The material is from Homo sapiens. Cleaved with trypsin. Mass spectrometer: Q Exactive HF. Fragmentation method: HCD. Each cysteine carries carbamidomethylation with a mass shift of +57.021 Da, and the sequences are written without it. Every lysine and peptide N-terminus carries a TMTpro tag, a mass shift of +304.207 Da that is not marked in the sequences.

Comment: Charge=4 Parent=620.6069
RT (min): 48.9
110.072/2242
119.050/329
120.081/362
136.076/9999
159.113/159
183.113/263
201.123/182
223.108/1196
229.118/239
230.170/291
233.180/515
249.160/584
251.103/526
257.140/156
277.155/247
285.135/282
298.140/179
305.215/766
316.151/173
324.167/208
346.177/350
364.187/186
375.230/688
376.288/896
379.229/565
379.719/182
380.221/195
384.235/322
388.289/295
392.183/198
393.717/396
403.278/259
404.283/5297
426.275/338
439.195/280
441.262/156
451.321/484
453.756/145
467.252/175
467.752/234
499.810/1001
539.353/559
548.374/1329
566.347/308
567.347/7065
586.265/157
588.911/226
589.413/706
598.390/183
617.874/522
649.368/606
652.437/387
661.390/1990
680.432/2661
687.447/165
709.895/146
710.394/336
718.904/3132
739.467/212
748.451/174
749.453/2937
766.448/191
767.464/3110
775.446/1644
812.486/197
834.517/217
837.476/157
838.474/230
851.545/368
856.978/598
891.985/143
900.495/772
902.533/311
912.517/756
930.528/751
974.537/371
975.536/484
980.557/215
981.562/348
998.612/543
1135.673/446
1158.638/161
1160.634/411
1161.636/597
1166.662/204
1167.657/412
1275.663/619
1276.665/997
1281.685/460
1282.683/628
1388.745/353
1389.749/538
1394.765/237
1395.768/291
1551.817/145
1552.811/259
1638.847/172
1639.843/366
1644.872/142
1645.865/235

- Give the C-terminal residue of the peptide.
  Lysine, written K.

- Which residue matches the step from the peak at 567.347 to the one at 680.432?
  With a residue mass of 113.084, leucine or isoleucine (L/I) matches the gap of 113.085.

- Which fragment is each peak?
  y1+ 451.321, y2+ 548.374, y4+ 851.545, y4++ 426.275, y5+ 998.612, y5++ 499.810, y6+ 1135.673, y6+++ 379.229, y7++ 617.874, y8++ 661.390, y8+++ 441.262, y9++ 718.904, y10++ 775.446, y11++ 856.978, y12++ 900.495, b1+ 404.283, b2+ 567.347, b3+ 680.432, b4+ 767.464, b5+ 930.528, b7+ 1158.638, y3-NH3+ 687.447, y4-NH3+ 834.517, y9-H2O++ 709.895, y9-NH3++ 710.394, y12-NH3++ 891.985, b4-H2O+ 749.453, b5-H2O+ 912.517, a1+ 376.288, a2+ 539.353, a3+ 652.437, a4+ 739.467, a5+ 902.533, int(IS-H2O) 183.113, int(IS) 201.123, int(SY-CO) 223.108, int(LD) 229.118, int(YI-CO) 249.160, int(SY) 251.103, int(HF-CO) 257.140, int(YI) 277.155, int(HF) 285.135, int(LDS-H2O) 298.140, int(LDS) 316.151, int(SVH) 324.167, int(YIS-H2O) 346.177, int(YIS) 364.187, int(YLD) 392.183, int(DSVH) 439.195, H immonium 110.072, F immonium 120.081, Y immonium 136.076, whole tag 305.215

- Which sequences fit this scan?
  {"VYISYLDSVHFFRPK": "99%"}

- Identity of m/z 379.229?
  That's y6+++ at m/z 379.229, in other words the last 6 residues (HFFRPK), charge 3+.

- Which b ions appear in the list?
  b1, b2, b3, b4, b5 and b7.